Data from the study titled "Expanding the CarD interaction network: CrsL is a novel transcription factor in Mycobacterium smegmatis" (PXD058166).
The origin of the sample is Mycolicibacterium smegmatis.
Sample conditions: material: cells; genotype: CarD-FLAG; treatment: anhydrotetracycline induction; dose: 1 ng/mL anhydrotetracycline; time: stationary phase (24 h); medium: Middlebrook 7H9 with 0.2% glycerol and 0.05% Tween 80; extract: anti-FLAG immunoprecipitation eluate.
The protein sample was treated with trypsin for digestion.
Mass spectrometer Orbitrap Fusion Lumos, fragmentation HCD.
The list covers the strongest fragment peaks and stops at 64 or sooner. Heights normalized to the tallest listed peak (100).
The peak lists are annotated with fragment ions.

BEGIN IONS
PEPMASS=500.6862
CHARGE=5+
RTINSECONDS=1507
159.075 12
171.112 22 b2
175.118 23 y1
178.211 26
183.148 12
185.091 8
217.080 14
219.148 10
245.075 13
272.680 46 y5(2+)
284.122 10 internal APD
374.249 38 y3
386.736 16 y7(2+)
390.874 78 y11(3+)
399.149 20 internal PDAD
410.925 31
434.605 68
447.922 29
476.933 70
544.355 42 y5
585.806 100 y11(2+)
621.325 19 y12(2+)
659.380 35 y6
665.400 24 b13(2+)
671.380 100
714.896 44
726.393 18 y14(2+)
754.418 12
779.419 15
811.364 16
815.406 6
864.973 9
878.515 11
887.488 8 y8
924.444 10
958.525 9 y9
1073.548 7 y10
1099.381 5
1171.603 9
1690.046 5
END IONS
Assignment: AVLKVHSQGKPIAPDADLDGLAKR
Confidence: near certain
Calculated monoisotopic mass: 2498.3969 Da
Intensity explained: 49%
Backbone bonds with an ion: 12 of 23
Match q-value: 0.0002
Taxon: Mycolicibacterium smegmatis
Neutral mass: 2498.395 Da
Residues whose order the peaks leave open: A1-V2, L3-K10, P11-I12, G20-L21, A22-K23